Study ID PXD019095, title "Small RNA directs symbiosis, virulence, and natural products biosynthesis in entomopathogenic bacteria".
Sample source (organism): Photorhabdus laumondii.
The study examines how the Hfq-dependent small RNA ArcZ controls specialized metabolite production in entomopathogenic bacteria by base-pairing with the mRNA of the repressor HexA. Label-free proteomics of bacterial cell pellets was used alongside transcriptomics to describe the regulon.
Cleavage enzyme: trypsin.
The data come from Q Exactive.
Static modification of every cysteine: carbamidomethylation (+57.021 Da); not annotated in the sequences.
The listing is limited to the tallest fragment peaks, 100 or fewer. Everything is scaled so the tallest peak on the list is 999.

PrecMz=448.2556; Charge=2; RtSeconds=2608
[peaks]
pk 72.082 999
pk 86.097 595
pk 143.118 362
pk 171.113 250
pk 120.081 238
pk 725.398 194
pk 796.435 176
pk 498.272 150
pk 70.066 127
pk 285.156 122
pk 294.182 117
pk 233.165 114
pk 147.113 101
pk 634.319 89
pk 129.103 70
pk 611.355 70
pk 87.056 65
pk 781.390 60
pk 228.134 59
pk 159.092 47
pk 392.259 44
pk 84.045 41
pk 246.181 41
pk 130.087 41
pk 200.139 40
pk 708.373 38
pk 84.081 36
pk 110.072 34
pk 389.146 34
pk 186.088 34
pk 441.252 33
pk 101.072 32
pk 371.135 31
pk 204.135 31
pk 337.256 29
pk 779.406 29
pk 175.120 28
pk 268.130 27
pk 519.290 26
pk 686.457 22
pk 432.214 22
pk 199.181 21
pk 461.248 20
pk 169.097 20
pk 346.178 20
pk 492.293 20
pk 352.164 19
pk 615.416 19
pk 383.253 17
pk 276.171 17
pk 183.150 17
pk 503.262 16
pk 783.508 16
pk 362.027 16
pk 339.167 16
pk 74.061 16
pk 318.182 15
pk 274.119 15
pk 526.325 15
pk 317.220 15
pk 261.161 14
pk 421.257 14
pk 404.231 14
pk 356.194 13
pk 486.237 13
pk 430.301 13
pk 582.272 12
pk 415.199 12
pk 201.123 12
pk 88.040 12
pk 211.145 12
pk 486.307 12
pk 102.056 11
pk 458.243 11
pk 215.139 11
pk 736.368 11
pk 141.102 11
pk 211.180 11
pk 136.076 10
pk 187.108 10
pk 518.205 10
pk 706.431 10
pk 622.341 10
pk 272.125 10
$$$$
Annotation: 147.11 = y1 | 294.18 = y2 | 441.25 = y3 | 498.27 = y4 | 611.36 = y5 | 725.40 = y6 | 796.44 = y7 | 171.11 = b2 | 285.16 = b3 | 129.10 = y1-H2O | 130.09 = y1-NH3 | 276.17 = y2-H2O | 708.37 = y6-NH3 | 779.41 = y7-NH3 | 268.13 = b3-NH3 | 143.12 = a2 | 186.09 = int(AN) | 200.14 = int(NL-CO) | 228.13 = int(NL) | 318.18 = int(LGF) | 352.16 = int(GFF) | 356.19 = int(ANLG) | 72.08 = V immonium | 84.08 = K-NH3 immonium | 86.10 = L/I immonium | 87.06 = N immonium | 120.08 = F immonium
Putative peptide: VANLGFFK
P(correct): 0.99
Theoretical neutral mass: 894.4963 Da
Explained intensity: 74%
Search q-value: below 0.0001
Source protein: Cell filamentation protein Fic (GPY51_07805, A0A6L9JHW0)
Location: 248-255
Organism: Photorhabdus laumondii
Stretches of unproven order: none